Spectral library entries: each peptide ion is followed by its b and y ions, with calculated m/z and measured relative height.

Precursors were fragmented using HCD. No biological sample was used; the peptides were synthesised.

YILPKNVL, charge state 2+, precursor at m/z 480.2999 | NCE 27
1. 132.102   100 "y1"
2. 231.170   15 "y2"
3. 277.155   802 "b2"
4. 285.684   21 "y5++"
5. 308.197   3 "b5++"
6. 342.226   97 "y6++"
7. 345.213   24 "y3"
8. 365.218   4 "b6++"
9. 390.239   83 "b3"
10. 414.753   13 "b7++"
11. 473.308   72 "y4"
12. 570.361   854 "y5"
13. 683.445   1000 "y6"
14. 729.429   72 "b6"
15. 796.529   60 "y7"
16. 828.498   111 "b7"

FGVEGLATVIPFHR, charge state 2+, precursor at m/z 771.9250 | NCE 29
1. 175.119   102 "y1"
2. 205.097   133 "b2"
3. 304.166   147 "b3"
4. 312.178   48 "y2"
5. 433.208   123 "b4"
6. 459.246   27 "y3"
7. 470.772   10 "y8++"
8. 490.230   62 "b5"
9. 555.825   33 "y10++"
10. 556.299   1000 "y4"
11. 603.314   117 "b6"
12. 620.346   95 "y11++"
13. 669.383   433 "y5"
14. 669.880   43 "y12++"
15. 674.351   91 "b7"
16. 698.391   30 "y13++"
17. 768.452   263 "y6"
18. 775.398   50 "b8"
19. 869.499   605 "y7"
20. 874.467   51 "b9"
21. 940.536   754 "y8"
22. 987.551   48 "b10"
23. 1053.620   128 "y9"
24. 1110.642   352 "y10"
25. 1239.684   137 "y11"
26. 1338.753   6 "y12"
27. 1368.731   15 "b13"
28. 1395.774   5 "y13"

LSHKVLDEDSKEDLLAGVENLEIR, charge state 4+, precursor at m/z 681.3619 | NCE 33
1. 175.119   207 "y1"
2. 201.123   171 "b2"
3. 265.668   23 "y4++"
4. 283.176   18 "b5++"
5. 288.203   371 "y2"
6. 338.182   111 "b3"
7. 339.719   23 "b6++"
8. 387.211   26 "y6++"
9. 397.232   41 "b7++"
10. 417.246   393 "y3"
11. 436.745   22 "y7++"
12. 461.237   19 "b12+++"
13. 461.753   42 "b8++"
14. 466.277   142 "b4"
15. 499.579   41 "b13+++"
16. 500.775   32 "y9++"
17. 519.267   24 "b9++"
18. 530.330   241 "y4"
19. 537.274   65 "b14+++"
20. 565.346   165 "b5"
21. 574.968   29 "b15+++"
22. 598.648   27 "b16+++"
23. 617.655   42 "b17+++"
24. 626.830   27 "b11++"
25. 644.373   657 "y5"
26. 678.430   121 "b6"
27. 682.339   246 "y18+++"
28. 691.352   84 "b12++"
29. 748.865   193 "b13++"
30. 769.401   50 "b21+++"
31. 773.415   1000 "y6"
32. 793.457   90 "b7"
33. 805.407   341 "b14++"
34. 812.415   34 "b22+++"
35. 841.441   75 "y22+++"
36. 861.949   187 "b15++"
37. 870.452   75 "y23+++"
38. 872.484   124 "y7"
39. 897.468   84 "b16++"
40. 922.499   61 "b8"
41. 925.978   320 "b17++"
42. 929.505   392 "y8"
43. 975.513   39 "b18++"
44. 1000.542   213 "y9"
45. 1037.526   69 "b9"
46. 1124.558   40 "b10"

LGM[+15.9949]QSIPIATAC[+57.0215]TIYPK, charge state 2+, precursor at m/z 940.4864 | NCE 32
1. 147.113   20 "y1"
2. 171.113   14 "b2"
3. 244.166   111 "y2"
4. 318.148   108 "b3"
5. 407.229   85 "y3"
6. 446.207   83 "b4"
7. 520.313   21 "y4"
8. 533.239   87 "b5"
9. 621.361   21 "y5"
10. 646.323   40 "b6"
11. 781.391   63 "y6"
12. 852.428   22 "y7"
13. 953.476   63 "y8"
14. 1024.513   87 "y9"
15. 1137.597   12 "y10"
16. 1234.650   1000 "y11"
17. 1347.734   66 "y12"
18. 1434.766   55 "y13"

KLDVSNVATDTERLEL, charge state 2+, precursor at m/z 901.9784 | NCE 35
1. 132.102   111 "y1"
2. 242.186   112 "b2"
3. 357.213   375 "b3"
4. 456.282   184 "b4"
5. 530.330   161 "y4"
6. 543.314   156 "b5"
7. 657.357   115 "b6"
8. 715.368   74 "b13++"
9. 756.425   154 "b7"
10. 760.420   595 "y6"
11. 875.447   204 "y7"
12. 976.495   352 "y8"
13. 1043.537   117 "b10"
14. 1047.532   1000 "y9"
15. 1146.600   274 "y10"
16. 1260.643   232 "y11"
17. 1347.675   461 "y12"
18. 1446.743   131 "y13"
19. 1561.770   119 "y14"

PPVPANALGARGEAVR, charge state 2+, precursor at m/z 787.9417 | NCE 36
1. 175.119   937 "y1"
2. 195.113   536 "b2"
3. 274.187   72 "y2"
4. 294.181   683 "b3"
5. 345.224   334 "y3"
6. 500.288   112 "y10++"
7. 531.289   326 "y5"
8. 641.355   989 "y13++"
9. 690.889   109 "y14++"
10. 739.415   1000 "y15++"
11. 758.427   124 "y7"
12. 1230.659   105 "b13"
13. 1281.702   477 "y13"

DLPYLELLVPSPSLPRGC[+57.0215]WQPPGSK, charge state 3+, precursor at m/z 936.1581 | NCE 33
1. 147.113   12 "y1"
2. 229.118   31 "b2"
3. 243.140   75 "y5++"
4. 291.166   9 "y3"
5. 326.171   83 "b3"
6. 388.219   67 "y4"
7. 485.272   654 "y5"
8. 489.234   91 "b4"
9. 602.318   56 "b5"
10. 635.311   21 "y11++"
11. 691.854   11 "y12++"
12. 731.361   93 "b6"
13. 783.896   132 "y14++"
14. 827.412   48 "y15++"
15. 844.445   108 "b7"
16. 875.938   1000 "y16++"
17. 925.473   337 "y17++"
18. 957.529   34 "b8"
19. 982.015   111 "y18++"
20. 1038.557   77 "y19++"
21. 1103.078   50 "y20++"
22. 1159.620   30 "y21++"
23. 1269.616   57 "y11"
24. 1566.785   31 "y14"
25. 1750.869   113 "y16"

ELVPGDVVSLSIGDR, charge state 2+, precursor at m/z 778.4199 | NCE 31
1. 175.119   83 "y1"
2. 243.134   648 "b2"
3. 290.146   8 "y2"
4. 342.202   52 "b3"
5. 347.167   54 "y3"
6. 460.251   42 "y4"
7. 496.277   4 "b5"
8. 547.283   144 "y5"
9. 607.822   604 "y12++"
10. 611.304   6 "b6"
11. 657.357   70 "y13++"
12. 660.367   102 "y6"
13. 710.372   11 "b7"
14. 747.400   489 "y7"
15. 846.468   377 "y8"
16. 945.536   140 "y9"
17. 1060.563   79 "y10"
18. 1096.589   23 "b11"
19. 1117.585   175 "y11"
20. 1214.638   1000 "y12"
21. 1313.706   29 "y13"

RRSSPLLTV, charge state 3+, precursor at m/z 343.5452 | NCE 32
1. 118.086   307 "y1"
2. 157.108   13 "b2++"
3. 200.624   15 "b3++"
4. 219.134   155 "y2"
5. 244.140   190 "b4++"
6. 292.667   110 "b5++"
7. 313.210   19 "b2"
8. 349.209   1000 "b6++"
9. 405.751   292 "b7++"
10. 456.275   16 "b8++"
11. 584.326   62 "b5"
12. 697.410   323 "b6"
13. 810.494   25 "b7"

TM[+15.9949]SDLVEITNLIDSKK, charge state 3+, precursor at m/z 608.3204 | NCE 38
1. 147.113   644 "y1"
2. 249.090   471 "b2"
3. 275.208   167 "y2"
4. 362.240   551 "y3"
5. 451.149   431 "b4"
6. 477.267   729 "y4"
7. 564.233   519 "b5"
8. 590.351   1000 "y5"
9. 663.302   258 "b6"
10. 703.435   518 "y6"
11. 792.344   416 "b7"
12. 817.478   526 "y7"
13. 918.525   845 "y8"
14. 1031.609   349 "y9"
15. 1160.652   174 "y10"
16. 1259.721   179 "y11"

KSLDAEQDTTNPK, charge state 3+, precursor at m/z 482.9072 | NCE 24
1. 147.113   100 "y1"
2. 244.166   310 "y2"
3. 280.656   67 "y5++"
4. 322.666   107 "b6++"
5. 329.218   110 "b3"
6. 338.169   52 "y6++"
7. 358.208   135 "y3"
8. 386.695   78 "b7++"
9. 402.198   194 "y7++"
10. 444.245   227 "b4"
11. 459.256   362 "y4"
12. 494.733   60 "b9++"
13. 515.282   712 "b5"
14. 560.304   489 "y5"
15. 644.325   688 "b6"
16. 675.331   1000 "y6"
17. 772.384   77 "b7"
18. 803.389   236 "y7"
19. 887.411   85 "b8"

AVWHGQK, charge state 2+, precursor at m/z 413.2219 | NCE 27
1. 147.113   304 "y1"
2. 171.113   236 "b2"
3. 275.171   51 "y2"
4. 328.169   477 "y5++"
5. 332.193   323 "y3"
6. 377.703   357 "y6++"
7. 469.252   338 "y4"
8. 655.331   1000 "y5"
9. 679.331   86 "b6"

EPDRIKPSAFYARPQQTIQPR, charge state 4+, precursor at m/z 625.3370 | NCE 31
1. 175.119   32 "y1"
2. 272.172   44 "y2"
3. 400.230   31 "y3"
4. 418.735   70 "b7++"
5. 453.249   108 "y11+++"
6. 484.270   45 "y8++"
7. 498.231   40 "b4"
8. 502.272   18 "y12+++"
9. 511.272   16 "b13+++"
10. 513.314   77 "y4"
11. 571.304   20 "b10++"
12. 587.313   599 "y15+++"
13. 597.839   493 "y10++"
14. 614.362   93 "y5"
15. 628.995   35 "b16+++"
16. 630.011   58 "y16+++"
17. 662.678   25 "b17+++"
18. 679.370   942 "y11++"
19. 739.410   357 "b6"
20. 742.421   27 "y6"
21. 752.905   1000 "y12++"
22. 758.082   54 "y19+++"
23. 788.423   586 "y13++"
24. 790.433   119 "y20+++"
25. 831.939   686 "y14++"
26. 880.466   833 "y15++"
27. 967.532   73 "y8"
28. 994.532   25 "b9"

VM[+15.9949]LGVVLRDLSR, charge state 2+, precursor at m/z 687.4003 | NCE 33
1. 175.119   409 "y1"
2. 247.111   250 "b2"
3. 262.151   35 "y2"
4. 360.195   69 "b3"
5. 375.235   1000 "y3"
6. 417.217   74 "b4"
7. 490.262   110 "y4"
8. 507.806   55 "y9++"
9. 516.285   76 "b5"
10. 564.348   239 "y10++"
11. 615.353   30 "b6"
12. 858.516   63 "y7"
13. 999.566   278 "b9"
14. 1199.682   92 "b11"